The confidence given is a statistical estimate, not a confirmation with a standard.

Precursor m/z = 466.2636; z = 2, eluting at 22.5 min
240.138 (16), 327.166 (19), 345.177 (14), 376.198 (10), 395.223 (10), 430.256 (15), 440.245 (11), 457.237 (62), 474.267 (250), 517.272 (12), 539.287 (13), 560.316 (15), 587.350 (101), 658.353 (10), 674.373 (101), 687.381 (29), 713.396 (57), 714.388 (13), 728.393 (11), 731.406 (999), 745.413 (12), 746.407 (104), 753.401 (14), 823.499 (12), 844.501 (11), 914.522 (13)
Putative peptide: SLGSLPTTR [50%]; alternatively SIGSLPTTR [50%]
Observed mass: 930.513 Da
Peak annotations (first sequence): 240.138: b3-H2O; 327.166: b4-H2O; 345.177: b4; 440.245: b5-H2O; 457.237: y4-NH3; 474.267: y4; 587.350: y5; 713.396: y7-H2O; 731.406: y7

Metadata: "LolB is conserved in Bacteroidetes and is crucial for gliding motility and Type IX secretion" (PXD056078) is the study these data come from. Sample source (organism): Flavobacterium johnsoniae. Digestion protease: trypsin. Run on timsTOF Pro.